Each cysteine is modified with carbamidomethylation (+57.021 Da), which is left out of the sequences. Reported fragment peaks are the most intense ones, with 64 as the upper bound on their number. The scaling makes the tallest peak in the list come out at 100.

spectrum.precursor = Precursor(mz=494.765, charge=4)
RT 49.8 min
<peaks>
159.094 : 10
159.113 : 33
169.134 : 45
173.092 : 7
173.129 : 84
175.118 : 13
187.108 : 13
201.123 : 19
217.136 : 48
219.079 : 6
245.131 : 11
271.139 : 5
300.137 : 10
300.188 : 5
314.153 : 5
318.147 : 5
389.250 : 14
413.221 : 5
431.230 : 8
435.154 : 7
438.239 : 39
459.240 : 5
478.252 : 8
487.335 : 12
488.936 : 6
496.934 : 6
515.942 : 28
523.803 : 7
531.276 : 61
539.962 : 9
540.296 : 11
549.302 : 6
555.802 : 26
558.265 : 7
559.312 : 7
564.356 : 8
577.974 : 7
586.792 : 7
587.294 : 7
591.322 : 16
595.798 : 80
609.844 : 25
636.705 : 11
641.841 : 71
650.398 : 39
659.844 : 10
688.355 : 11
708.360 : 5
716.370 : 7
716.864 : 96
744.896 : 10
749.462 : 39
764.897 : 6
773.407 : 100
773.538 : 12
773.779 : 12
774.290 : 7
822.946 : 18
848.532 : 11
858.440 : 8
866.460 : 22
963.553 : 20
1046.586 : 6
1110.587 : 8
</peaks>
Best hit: IMSVIK[GG]EWGTGRDTLR
Match probability: 0.99
Mods: a diglycine remnant of ubiquitin on K6 | Elemental formula: C85H142N26O26S | Share of listed intensity explained: 54%
Peak annotations: 175.118 is y1, 389.250 is y3, 438.239 is y8^2, 531.276 is y9^2, 595.798 is y10^2, 716.864 is y11^2, 478.252 is y11^3, 773.407 is y12^2, 515.942 is y12^3, 822.946 is y13^2, 866.460 is y14^2, 577.974 is y14^3, 245.131 is b2, 431.230 is b4, 858.440 is y8-NH3, 586.792 is y10-H2O^2, 708.360 is y11-NH3^2, 764.897 is y12-NH3^2, 314.153 is b3-H2O, 413.221 is b4-H2O, 217.136 is a2, 159.113 is internal SV-CO, 187.108 is internal SV, 219.079 is internal MS, 300.137 is internal MSV-H2O, 300.188 is internal SVI, 318.147 is internal MSV, 558.265 is internal K[GG]EW, 159.094 is imm(W), 587.294 is y10-H2O^2 iso1
Further peaks fit a co-eluting peptide: TVTAM[Oxidation]DVVYALKR [z=3] - 201.123 is b2, 487.335 is y4, 650.398 is y5, 749.462 is y6, 848.532 is y7

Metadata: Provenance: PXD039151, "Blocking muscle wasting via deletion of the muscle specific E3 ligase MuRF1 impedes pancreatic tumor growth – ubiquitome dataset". In terms of species, the sample is from Mus musculus. Conditions of this sample: material: tibialis anterior muscle (pooled); extract: diGly (K-ε-GG) ubiquitin remnant peptide enrichment. The proteins were cleaved with trypsin. Acquisition: HCD on Orbitrap Fusion Lumos.